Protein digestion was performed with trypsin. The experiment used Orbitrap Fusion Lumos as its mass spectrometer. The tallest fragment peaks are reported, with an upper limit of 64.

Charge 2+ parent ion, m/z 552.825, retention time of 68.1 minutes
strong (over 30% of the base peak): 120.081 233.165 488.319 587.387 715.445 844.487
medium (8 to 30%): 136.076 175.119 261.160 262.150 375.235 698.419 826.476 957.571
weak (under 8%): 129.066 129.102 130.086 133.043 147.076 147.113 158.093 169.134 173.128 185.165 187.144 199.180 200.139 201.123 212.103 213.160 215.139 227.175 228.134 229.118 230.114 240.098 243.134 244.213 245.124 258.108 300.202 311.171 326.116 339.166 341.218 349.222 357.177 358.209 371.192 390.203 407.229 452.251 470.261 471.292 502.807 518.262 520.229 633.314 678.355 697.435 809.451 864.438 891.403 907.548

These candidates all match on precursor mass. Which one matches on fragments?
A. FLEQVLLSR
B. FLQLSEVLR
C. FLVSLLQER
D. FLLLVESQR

A (FLEQVLLSR).

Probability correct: 99%
Labelled peaks: 120.081 [immonium F], 158.093 [y1-NH3], 173.128 [internal LS-CO], 175.119 [y1], 185.165 [internal VL-CO], 199.180 [internal LL-CO], 200.139 [internal QV-CO], 201.123 [internal LS], 213.160 [internal VL], 215.139 [internal LE-CO], 227.175 [internal LL], 228.134 [internal QV], 230.114 [internal EQ-CO], 233.165 [a2], 240.098 [internal EQ-H2O], 243.134 [internal LE], 245.124 [y2-NH3], 258.108 [internal EQ], 261.160 [b2], 262.150 [y2], 339.166 [internal EQV-H2O], 341.218 [internal QVL], 349.222 [y6-H2O 2+], 357.177 [internal EQV], 358.209 [y3-NH3], 371.192 [internal LEQ], 375.235 [y3], 390.203 [b3], 470.261 [internal LEQV], 471.292 [y4-NH3], 488.319 [y4], 518.262 [b4], 587.387 [y5], 697.435 [y6-H2O], 698.419 [y6-NH3], 715.445 [y6], 826.476 [b7-NH3], 844.487 [y7], 957.571 [y8]